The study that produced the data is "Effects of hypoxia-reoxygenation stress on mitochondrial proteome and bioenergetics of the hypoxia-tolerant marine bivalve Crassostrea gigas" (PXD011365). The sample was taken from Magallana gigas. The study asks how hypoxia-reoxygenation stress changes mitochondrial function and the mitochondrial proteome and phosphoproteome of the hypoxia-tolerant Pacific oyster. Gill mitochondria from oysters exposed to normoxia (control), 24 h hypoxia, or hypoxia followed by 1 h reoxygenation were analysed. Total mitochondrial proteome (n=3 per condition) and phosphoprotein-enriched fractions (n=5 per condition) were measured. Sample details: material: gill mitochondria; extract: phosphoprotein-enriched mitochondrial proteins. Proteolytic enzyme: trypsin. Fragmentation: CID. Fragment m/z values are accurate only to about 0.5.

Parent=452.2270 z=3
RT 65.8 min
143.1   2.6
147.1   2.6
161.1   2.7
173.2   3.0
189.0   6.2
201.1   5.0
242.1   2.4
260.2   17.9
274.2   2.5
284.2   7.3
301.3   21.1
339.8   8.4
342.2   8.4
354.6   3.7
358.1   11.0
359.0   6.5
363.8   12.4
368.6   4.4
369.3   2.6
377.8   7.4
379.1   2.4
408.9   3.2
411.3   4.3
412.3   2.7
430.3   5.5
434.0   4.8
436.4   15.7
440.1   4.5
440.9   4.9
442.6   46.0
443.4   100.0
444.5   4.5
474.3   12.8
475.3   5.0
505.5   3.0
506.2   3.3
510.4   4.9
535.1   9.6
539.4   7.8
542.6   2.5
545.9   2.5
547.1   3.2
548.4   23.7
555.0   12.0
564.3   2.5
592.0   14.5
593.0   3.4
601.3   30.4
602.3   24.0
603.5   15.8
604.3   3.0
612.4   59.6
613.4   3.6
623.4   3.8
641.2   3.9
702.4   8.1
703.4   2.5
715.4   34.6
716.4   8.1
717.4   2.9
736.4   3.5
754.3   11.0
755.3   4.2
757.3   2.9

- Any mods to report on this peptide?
  Nope.

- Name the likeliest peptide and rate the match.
  MDVHGTLPEDLK - very strong, 99%

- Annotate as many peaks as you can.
  147.1 (y_1); 260.2 (y_2); 601.3 (y_5); 301.3 (y_5^2); 555.0 (y_10^2); 612.4 (y_11^2); 641.2 (b_6); 754.3 (b_7); 548.4 (b_10^2); 358.1 (y_3-NH3 or y_6^2); 755.3 (b_7 isotope)

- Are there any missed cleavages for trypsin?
  Count: 0.

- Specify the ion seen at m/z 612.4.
  m/z 612.4 is y_11^2: the last 11 residues (DVHGTLPEDLK), charge 2+.